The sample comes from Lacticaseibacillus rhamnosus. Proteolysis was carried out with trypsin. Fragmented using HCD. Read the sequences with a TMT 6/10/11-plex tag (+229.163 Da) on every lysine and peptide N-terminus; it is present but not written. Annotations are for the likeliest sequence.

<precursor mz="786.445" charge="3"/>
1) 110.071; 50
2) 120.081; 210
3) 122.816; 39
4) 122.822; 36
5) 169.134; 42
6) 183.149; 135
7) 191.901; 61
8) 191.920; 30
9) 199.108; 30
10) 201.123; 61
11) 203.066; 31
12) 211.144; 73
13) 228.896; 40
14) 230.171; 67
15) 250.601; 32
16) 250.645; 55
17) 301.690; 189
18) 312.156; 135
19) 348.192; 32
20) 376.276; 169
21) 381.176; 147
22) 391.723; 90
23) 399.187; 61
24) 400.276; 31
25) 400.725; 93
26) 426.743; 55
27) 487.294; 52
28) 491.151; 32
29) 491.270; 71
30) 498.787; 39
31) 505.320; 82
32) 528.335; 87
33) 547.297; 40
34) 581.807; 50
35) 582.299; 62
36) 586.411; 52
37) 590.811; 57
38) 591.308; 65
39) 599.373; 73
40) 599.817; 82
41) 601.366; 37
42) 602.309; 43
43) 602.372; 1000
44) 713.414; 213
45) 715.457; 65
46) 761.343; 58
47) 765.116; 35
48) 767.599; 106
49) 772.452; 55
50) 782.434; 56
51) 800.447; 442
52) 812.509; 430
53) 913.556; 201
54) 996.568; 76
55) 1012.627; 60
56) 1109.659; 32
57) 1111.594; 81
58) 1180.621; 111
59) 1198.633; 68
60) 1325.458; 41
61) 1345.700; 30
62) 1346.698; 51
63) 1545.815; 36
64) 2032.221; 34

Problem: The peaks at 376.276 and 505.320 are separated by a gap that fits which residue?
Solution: The gap amounts to 129.044; the matching residue is glutamate (E) at residue mass 129.043.

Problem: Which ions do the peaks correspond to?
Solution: 376.276 [y1 +K], 505.320 [y2 +E], 602.372 [y3 +P], 301.690 [y3^2], 715.457 [y4 +I], 812.509 [y5 +P], 913.556 [y6 +T], 1012.627 [y7 +V], 400.276 [b2 +AV], 528.335 [b3 +Q], 599.373 [b4 +A], 713.414 [b5 +N], 800.447 [b6 +S], 996.568 [b8 +PV], 1111.594 [b9 +D], 1198.633 [b10 +S], 1345.700 [b11 +F], 1545.815 [b13 +VT], 782.434 [b6-H2O], 1180.621 [b10-H2O], 772.452 [a6], 183.149 [internal PI-CO], 199.108 [internal TP], 201.123 [internal VT], 203.066 [internal DS], 211.144 [internal PI], 312.156 [internal PVD], 348.192 [internal FVT], 399.187 [internal SPVD], 120.081 [imm(F)], 230.171 [cleaved tag]

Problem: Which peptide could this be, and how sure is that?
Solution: AVQANSPVDSFVTPIPEK (prob. 0.99)

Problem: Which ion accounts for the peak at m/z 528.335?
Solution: The peak at m/z 528.335 comes from b3, that is, the first 3 residues (AVQ), charge 1+.